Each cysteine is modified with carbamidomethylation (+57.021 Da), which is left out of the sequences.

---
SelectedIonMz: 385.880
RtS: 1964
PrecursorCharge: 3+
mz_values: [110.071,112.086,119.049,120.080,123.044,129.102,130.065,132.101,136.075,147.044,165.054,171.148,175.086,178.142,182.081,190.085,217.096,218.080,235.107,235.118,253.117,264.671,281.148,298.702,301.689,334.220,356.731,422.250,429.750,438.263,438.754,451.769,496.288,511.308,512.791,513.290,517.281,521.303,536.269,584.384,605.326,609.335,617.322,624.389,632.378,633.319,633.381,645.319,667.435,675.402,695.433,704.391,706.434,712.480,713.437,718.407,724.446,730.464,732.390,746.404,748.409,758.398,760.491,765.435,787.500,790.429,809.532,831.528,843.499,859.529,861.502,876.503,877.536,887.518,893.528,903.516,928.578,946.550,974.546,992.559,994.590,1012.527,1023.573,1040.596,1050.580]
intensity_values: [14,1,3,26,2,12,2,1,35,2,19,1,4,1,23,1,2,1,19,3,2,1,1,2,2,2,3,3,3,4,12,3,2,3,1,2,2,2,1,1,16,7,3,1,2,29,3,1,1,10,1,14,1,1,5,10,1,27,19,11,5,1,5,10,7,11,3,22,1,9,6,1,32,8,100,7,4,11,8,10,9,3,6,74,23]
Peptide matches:
* DFKRSRIAY, probability 99%
Modified residues: none
Chemical formula: C52H82N16O14
Bonds covered: 7 of 8
From protein: Vesicle transport through interaction with t-SNAREs homolog 1A (VTI1A, Q96AJ9)
Protein positions: 87-95
Residues whose order the peaks leave open: S5-R6
Annotated peaks:
  112.086 imm(R-NH3)
  120.080 imm(F)
  136.075 imm(Y)
  182.081 y1
  235.107 a2
  253.117 y2
  438.263 y7-H2O 2+
  438.754 y7-NH3 2+
  609.335 y5
  748.409 y6-NH3
  765.435 y6
  790.429 b6
  876.503 y7-NH3
  893.528 y7
  903.516 b7
  946.550 a8
  974.546 b8
  1023.573 y8-NH3
  1040.596 y8

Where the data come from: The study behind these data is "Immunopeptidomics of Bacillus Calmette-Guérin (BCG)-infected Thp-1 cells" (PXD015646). Which protease was used? None; the peptides were measured undigested. Data acquired on Orbitrap Fusion Lumos.